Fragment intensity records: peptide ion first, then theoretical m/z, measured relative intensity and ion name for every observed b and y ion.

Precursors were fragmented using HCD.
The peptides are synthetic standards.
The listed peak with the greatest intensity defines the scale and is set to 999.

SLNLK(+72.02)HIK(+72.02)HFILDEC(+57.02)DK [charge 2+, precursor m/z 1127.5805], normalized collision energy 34
• {147.113, 835} y1
• {201.123, 999} b2
• {315.166, 896} b3
• {765.425, 927} b6
• {878.509, 893} b7

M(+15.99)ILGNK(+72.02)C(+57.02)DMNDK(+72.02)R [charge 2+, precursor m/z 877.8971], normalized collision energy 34
• {175.119, 934} y1
• {261.127, 571} b2
• {374.211, 460} b3
• {375.235, 999} y2
• {604.305, 188} y4
• {662.785, 493} y9++
• {735.345, 314} y5
• {850.372, 352} y6
• {1381.583, 210} y10

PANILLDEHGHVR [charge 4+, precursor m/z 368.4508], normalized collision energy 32
• {169.097, 157} b2
• {175.119, 153} y1
• {202.447, 4} y5+++
• {206.127, 9} y3++
• {234.638, 8} y4++
• {274.187, 59} y2
• {283.140, 739} b3
• {283.804, 12} y7+++
• {303.167, 323} y5++
• {321.498, 18} y8+++
• {367.688, 197} y6++
• {396.224, 501} b4
• {411.246, 59} y3
• {425.202, 473} y7++
• {468.268, 368} y4
• {481.744, 999} y8++
• {502.264, 1} b9++
• {509.308, 70} b5
• {538.286, 40} y9++
• {594.828, 2} y10++
• {605.327, 131} y5
• {734.369, 54} y6
• {737.419, 1} b7
• {849.396, 63} y7
• {962.480, 2} y8

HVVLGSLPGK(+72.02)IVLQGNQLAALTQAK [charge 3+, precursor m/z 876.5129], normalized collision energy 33
• {147.113, 188} y1
• {218.150, 154} y2
• {237.135, 330} b2
• {336.203, 167} b3
• {346.208, 98} y3
• {447.256, 608} y4
• {449.287, 238} b4
• {506.309, 131} b5
• {530.811, 531} b10++
• {560.340, 362} y5
• {587.353, 197} b11++
• {593.341, 316} b6
• {631.377, 486} y6
• {636.887, 65} b12++
• {702.414, 540} y7
• {706.425, 999} b7
• {815.499, 314} y8
• {860.499, 96} b9
• {907.020, 82} b17++
• {943.557, 102} y9
• {1057.600, 148} y10
• {1060.615, 885} b10
• {1061.615, 354} y20++
• {1114.621, 935} y11
• {1173.699, 459} b11
• {1242.680, 423} y12
• {1272.767, 291} b12
• {1355.764, 481} y13
• {1385.851, 171} b13
• {1454.833, 140} y14
• {1513.910, 82} b14
• {1567.917, 60} y15

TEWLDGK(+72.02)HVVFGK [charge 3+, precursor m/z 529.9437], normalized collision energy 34
• {147.113, 396} y1
• {204.134, 886} y2
• {231.098, 999} b2
• {343.703, 77} y6++
• {351.203, 973} y3
• {417.177, 103} b3
• {450.271, 505} y4
• {472.272, 495} y8++
• {529.785, 587} y9++
• {549.340, 268} y5
• {586.327, 445} y10++
• {679.367, 285} y11++
• {686.398, 538} y6
• {886.515, 77} y7
• {943.536, 347} y8
• {1058.563, 756} y9
• {1138.553, 53} b9
• {1171.647, 230} y10

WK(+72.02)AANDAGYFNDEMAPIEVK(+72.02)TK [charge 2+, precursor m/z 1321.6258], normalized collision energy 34
• {147.113, 225} y1
• {248.160, 321} y2
• {387.203, 400} b2
• {448.277, 638} y3
• {458.240, 307} b3
• {547.345, 386} y4
• {886.524, 999} y7
• {957.562, 312} y8

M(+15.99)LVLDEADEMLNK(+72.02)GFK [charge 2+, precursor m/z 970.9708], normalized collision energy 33
• {147.113, 83} y1
• {261.127, 824} b2
• {294.181, 61} y2
• {351.203, 183} y3
• {360.195, 999} b3
• {473.279, 17} b4
• {551.319, 298} y4
• {588.306, 22} b5
• {665.362, 328} y5
• {778.446, 188} y6
• {909.486, 135} y7
• {1032.455, 14} b9
• {1038.529, 120} y8
• {1153.556, 125} y9
• {1163.496, 7} b10
• {1224.593, 142} y10
• {1353.635, 106} y11
• {1468.662, 140} y12
• {1581.746, 149} y13
• {1680.815, 42} y14

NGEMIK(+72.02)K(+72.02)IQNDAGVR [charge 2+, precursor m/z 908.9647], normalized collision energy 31
• {172.072, 530} b2
• {175.119, 618} y1
• {274.187, 69} y2
• {301.114, 999} b3
• {331.209, 236} y3
• {402.246, 456} y4
• {432.155, 258} b4
• {517.273, 133} y5
• {545.239, 75} b5
• {631.316, 199} y6
• {743.864, 3} b12++
• {745.355, 94} b6
• {759.374, 366} y7
• {872.458, 357} y8
• {945.471, 50} b7
• {1058.555, 59} b8
• {1072.575, 282} y9
• {1272.691, 140} y10
• {1300.657, 6} b10
• {1385.775, 52} y11

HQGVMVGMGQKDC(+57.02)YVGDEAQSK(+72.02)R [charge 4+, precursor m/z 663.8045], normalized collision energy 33
• {175.119, 999} y1
• {266.125, 536} b2
• {375.235, 86} y2
• {422.215, 195} b4
• {453.220, 86} y7++
• {462.267, 420} y3
• {590.326, 577} y4
• {634.797, 139} b12++
• {661.363, 544} y5
• {790.405, 280} y6
• {905.432, 257} y7
• {962.454, 923} y8
• {1061.522, 193} y9
• {1115.998, 244} y19++

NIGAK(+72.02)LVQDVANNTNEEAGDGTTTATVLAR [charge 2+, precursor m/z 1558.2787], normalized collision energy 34
• {175.119, 364} y1
• {228.134, 277} b2
• {246.156, 171} y2
• {285.156, 197} b3
• {356.193, 256} b4
• {359.240, 435} y3
• {458.309, 172} y4
• {556.309, 435} b5
• {559.356, 321} y5
• {630.393, 217} y6
• {669.393, 286} b6
• {731.441, 209} y7
• {768.461, 195} b7
• {832.489, 206} y8
• {990.558, 999} y10
• {1162.606, 406} y12
• {1233.643, 303} y13
• {1706.819, 130} y17
• {1820.862, 152} y18